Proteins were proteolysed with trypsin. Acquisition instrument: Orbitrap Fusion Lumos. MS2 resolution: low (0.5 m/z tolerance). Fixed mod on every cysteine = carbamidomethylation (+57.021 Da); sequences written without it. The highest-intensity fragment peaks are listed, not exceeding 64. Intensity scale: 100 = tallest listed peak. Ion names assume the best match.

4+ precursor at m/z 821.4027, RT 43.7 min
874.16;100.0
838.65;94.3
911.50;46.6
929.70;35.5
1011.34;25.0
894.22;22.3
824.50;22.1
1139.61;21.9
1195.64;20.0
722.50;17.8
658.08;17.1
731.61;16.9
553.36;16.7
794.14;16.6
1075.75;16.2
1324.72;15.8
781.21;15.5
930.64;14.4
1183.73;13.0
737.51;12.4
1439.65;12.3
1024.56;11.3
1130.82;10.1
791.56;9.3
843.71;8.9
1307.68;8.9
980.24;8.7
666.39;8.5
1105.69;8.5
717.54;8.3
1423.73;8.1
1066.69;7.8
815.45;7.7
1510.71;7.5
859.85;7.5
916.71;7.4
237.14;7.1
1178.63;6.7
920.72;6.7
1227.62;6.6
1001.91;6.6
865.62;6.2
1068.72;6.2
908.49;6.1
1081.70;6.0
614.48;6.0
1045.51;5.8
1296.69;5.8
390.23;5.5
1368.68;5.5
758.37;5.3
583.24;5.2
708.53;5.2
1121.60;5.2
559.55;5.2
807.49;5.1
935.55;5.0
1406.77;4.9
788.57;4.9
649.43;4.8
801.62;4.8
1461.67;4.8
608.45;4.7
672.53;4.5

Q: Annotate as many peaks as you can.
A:
mz,ion
390.23,y4
553.36,y5
666.39,y6
737.51,y7
824.50,y8
911.50,y9
1024.56,y10
1195.64,y12
1324.72,y13
1423.73,y14
237.14,b2
1227.62,b11
614.48,b11^2
658.08,b12^2
1461.67,b13
731.61,b13^2
781.21,b14^2
838.65,b15^2
874.16,b16^2
980.24,b18^2
791.56,b22^3
649.43,y6-17
807.49,y8-17
1178.63,y12-17
1307.68,y13-17
1406.77,y14-17
1296.69,b12-18

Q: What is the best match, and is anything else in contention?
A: {"VHAAAEDRTFESFVDAIVEGNLSSAIYGDAK": "99%"}

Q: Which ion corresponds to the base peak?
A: The peak at m/z 874.16 belongs to b16^2, i.e. the first 16 residues (VHAAAEDRTFESFVDA), charge 2+.

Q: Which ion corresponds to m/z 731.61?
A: The m/z 731.61 peak is b13^2, meaning the first 13 residues (VHAAAEDRTFESF), charge 2+.